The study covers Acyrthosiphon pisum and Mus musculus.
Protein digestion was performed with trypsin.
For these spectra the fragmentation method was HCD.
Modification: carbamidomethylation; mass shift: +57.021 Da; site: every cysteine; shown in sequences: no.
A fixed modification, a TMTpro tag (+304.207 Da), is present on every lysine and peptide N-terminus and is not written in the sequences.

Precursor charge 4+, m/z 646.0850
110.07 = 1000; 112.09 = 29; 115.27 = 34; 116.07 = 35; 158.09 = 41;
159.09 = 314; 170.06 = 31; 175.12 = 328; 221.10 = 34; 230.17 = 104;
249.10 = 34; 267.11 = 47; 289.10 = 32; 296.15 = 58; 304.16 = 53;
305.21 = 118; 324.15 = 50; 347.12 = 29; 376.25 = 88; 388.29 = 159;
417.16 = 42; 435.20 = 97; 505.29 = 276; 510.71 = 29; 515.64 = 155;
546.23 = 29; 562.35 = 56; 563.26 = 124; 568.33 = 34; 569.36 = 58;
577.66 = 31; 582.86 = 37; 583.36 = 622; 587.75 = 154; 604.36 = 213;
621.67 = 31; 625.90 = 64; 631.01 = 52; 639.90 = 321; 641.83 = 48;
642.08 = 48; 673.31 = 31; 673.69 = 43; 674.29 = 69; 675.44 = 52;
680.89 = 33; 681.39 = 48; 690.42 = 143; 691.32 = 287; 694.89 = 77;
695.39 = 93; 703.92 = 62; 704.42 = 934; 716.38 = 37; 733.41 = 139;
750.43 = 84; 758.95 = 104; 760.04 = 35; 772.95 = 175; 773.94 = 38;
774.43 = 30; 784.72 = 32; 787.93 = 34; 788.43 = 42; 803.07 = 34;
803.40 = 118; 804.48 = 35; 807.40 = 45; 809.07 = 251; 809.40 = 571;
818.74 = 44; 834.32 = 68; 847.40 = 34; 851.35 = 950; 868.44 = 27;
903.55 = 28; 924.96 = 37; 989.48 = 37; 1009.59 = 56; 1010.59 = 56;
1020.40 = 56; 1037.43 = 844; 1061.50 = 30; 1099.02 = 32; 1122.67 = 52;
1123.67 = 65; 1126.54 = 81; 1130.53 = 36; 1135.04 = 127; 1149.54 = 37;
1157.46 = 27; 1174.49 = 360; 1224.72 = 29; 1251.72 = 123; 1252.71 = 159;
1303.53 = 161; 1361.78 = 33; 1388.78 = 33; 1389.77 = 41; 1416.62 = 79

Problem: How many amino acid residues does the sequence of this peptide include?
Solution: 15 amino acid residues.

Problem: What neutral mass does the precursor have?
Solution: The neutral mass is 2580.311 Da, from (m/z − 1.00728) × 4.

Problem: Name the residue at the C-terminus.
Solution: Arginine, written R.

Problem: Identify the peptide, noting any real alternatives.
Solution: AEVEKLEHWCQQMER
Confidence: near certain, 99%

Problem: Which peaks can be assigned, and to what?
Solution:
110.07	Imm-H
112.09	Imm-R-17
158.09	y1-17
159.09	Imm-W
175.12	y1
249.10	int EH-18
267.11	int EH
289.10	int CQ
296.15	int HW-28
304.16	y2
305.21	intact tag
324.15	int HW
347.12	int WC
376.25	b1
417.16	int CQQ
435.20	y3
505.29	b2
510.71	y7-17^2
515.64	b8^3
546.23	y4-17
562.35	int EK
563.26	y4
577.66	b9^3
583.36	b5^2
587.75	y8^2
604.36	b3
631.01	b10^3
639.90	b6^2
641.83	parent-17^4
642.08	parent-17^4 iso1
673.31	y5-18
673.69	b11^3
674.29	y5-17
675.44	int EKL
691.32	y5
704.42	b7^2
716.38	b12^3
733.41	b4
772.95	b8^2
803.07	b14^3
804.48	int EKLE
834.32	y6-17
851.35	y6
924.96	y11^2
989.48	y12^2
1020.40	y7-17
1037.43	y7
1157.46	y8-17
1174.49	y8
1303.53	y9
1416.62	y10

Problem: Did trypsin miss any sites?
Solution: Missed after K5; count 1.

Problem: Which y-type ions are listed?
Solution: y1, y2, y3, y4, y5, y6, y7, y8, y9, y10, y11 and y12.

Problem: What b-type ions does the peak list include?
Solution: b1, b2, b3, b4, b5, b6, b7, b8, b9, b10, b11, b12 and b14.